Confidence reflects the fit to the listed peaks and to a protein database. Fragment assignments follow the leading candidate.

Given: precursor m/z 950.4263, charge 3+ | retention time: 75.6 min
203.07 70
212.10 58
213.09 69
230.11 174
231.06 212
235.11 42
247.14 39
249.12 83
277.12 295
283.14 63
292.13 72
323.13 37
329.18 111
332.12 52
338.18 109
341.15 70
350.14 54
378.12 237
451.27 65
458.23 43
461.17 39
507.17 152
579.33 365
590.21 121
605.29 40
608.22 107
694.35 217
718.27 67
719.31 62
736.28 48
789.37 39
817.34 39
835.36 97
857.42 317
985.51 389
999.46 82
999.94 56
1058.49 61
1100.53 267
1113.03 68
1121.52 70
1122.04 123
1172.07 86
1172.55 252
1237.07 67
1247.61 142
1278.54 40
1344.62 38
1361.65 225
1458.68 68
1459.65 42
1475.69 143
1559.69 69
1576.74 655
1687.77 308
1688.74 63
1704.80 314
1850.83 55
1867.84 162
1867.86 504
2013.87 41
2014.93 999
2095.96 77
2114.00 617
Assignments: 338.18: y2 | 451.27: y3 | 579.33: y4 | 694.35: y5 | 857.42: y6 | 985.51: y7 | 1100.53: y8 | 1247.61: y9 | 1361.65: y10 | 1475.69: y11 | 1576.74: y12 | 1704.80: y13 | 1867.86: y14 | 2014.93: y15 | 2114.00: y16 | 1121.52: y17++ | 1172.07: y18++ | 231.06: b2 | 378.12: b3 | 507.17: b4 | 608.22: b5 | 736.28: b6 | 835.36: b7 | 1344.62: y10-NH3 | 1458.68: y11-NH3 | 1559.69: y12-NH3 | 1687.77: y13-NH3 | 1850.83: y14-NH3 | 999.46: y15-NH3++ | 2095.96: y16-H2O | 1113.03: y17-NH3++ | 590.21: b5-H2O | 718.27: b6-H2O | 817.34: b7-H2O | 203.07: a2 | 350.14: a3 | 212.10: internal TQ-H2O | 230.11: internal TQ | 247.14: internal VF | 249.12: internal FE-CO | 277.12: internal FE | 292.13: internal YQ | 329.18: internal TQV | 458.23: internal ETQV
Best match: DDFETQVFYQTNNFDKYDQIYR
Confidence: 0.99
Other possibilities: n/a
Mods: none | Elemental formula: C129H177N31O43 | Precursor error: -1.6 ppm | Matched intensity: 85% | Backbone bonds with an ion: 19 of 21 | Protein's organism: Sordaria macrospora

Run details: This one is from Sordaria macrospora. Protease for the digest: trypsin.